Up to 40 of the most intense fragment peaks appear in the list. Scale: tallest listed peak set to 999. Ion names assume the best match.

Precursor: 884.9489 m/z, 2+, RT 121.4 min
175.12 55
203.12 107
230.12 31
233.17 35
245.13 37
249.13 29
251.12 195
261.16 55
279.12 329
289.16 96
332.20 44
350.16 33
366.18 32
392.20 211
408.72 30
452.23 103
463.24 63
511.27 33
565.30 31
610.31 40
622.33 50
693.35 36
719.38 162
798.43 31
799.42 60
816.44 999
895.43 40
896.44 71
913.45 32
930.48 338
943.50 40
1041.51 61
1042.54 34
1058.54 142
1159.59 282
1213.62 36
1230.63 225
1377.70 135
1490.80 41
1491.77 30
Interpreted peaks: y1 +R = 175.12, y3 +GG = 289.16, y4 +Y = 452.23, y6 +GL = 622.33, y7 +P = 719.38, y8 +P = 816.44, y8++ = 408.72, y9 +N = 930.48, y10 +Q = 1058.54, y11 +T = 1159.59, y12 +A = 1230.63, y13 +F = 1377.70, b2 +FM = 279.12, b3 +L = 392.20, b5 +FA = 610.31, y8-NH3 = 799.42, y9-NH3 = 913.45, y10-NH3 = 1041.51, b6-H2O = 693.35, a2 = 251.12, internal-ML = 245.13, internal-LF = 261.16, internal-LFA = 332.20, internal-NPPG = 366.18, internal-MLFA = 463.24
Call: FMLFATQNPPGLYGGR
Certainty: 99%
Calculated mass: 1767.8767 Da | Error: +3.7 ppm | Backbone bonds with an ion: 12 of 15 | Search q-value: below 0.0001 | Species: Mus musculus

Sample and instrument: The specimen is from Mus musculus. Proteins were subjected to digestion with trypsin. Spectra were acquired by HCD fragmentation; the instrument was Q Exactive Plus.